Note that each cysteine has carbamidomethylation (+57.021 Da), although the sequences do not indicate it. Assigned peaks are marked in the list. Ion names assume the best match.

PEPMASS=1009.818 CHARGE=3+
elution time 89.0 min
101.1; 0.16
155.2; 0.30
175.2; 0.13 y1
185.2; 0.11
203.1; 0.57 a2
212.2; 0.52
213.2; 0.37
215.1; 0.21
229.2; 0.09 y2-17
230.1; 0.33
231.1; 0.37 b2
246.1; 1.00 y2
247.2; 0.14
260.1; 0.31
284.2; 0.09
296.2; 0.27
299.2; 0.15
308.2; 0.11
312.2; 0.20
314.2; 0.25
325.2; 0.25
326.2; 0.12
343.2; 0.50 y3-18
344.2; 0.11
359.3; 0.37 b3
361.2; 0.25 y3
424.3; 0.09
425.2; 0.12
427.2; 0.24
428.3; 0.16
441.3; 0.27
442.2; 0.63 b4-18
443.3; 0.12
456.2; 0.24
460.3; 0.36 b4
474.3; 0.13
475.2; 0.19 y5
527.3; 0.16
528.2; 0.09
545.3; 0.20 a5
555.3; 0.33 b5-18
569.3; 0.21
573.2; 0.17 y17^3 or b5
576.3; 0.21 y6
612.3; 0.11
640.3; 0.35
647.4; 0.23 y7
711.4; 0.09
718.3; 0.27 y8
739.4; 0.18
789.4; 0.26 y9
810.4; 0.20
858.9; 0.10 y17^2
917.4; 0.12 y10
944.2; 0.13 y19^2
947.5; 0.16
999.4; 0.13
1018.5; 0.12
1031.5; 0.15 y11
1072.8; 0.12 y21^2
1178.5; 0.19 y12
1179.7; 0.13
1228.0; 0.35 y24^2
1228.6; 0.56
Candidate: VMQTLPDVEQAVAHACVFNQAAATGGDAR
Conf.: 99%
Mods: only the fixed ones; Elemental formula: C127H203N39O43S2; Intensity explained: 48%; Neutral mass: 3026.432 Da

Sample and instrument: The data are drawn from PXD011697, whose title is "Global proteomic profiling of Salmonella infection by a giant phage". Sample details: organism: Salmonella enterica serovar Typhimurium; material: cells; medium: M9CA medium with glucose. Proteins were digested with trypsin. What were the spectra measured on? Orbitrap Fusion Lumos. Fragment m/z values are accurate only to about 0.5.